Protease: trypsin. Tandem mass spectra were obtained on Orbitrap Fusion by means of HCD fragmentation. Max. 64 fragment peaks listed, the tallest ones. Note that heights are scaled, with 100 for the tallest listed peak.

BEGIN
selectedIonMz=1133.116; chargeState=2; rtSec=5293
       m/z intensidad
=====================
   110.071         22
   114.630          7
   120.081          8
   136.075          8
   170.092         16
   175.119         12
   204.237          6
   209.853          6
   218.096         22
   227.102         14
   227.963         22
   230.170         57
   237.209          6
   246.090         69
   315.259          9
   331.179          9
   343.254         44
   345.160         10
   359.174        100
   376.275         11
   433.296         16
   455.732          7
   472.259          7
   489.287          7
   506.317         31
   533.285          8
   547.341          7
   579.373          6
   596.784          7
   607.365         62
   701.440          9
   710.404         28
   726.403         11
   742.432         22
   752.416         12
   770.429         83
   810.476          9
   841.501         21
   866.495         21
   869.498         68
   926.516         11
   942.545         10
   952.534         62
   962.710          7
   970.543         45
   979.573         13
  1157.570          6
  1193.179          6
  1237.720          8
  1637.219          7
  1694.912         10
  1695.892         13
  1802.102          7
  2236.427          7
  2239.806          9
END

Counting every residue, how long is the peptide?
It contains 19 residues.

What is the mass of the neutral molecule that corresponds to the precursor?
2264.217 Da, obtained as 2 × (m/z − 1.00728).

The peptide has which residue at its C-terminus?
K, that is, lysine.

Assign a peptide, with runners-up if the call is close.
1. NMIIVPEMTGSIIGVYNGK[+229.1629] [99%]

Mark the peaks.
m/z 376.28: y1
m/z 433.30: y2
m/z 547.34: y3
m/z 710.40: y4
m/z 866.50: y6
m/z 979.57: y7
m/z 1694.91: y14
m/z 246.09: b2
m/z 359.17: b3
m/z 472.26: b4
m/z 218.10: a2
m/z 331.18: a3
m/z 136.08: imm(Y)
m/z 230.17: intact tag

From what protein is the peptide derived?
40S ribosomal protein S15 (RpS15, Q7JZW2), residues 85 to 103.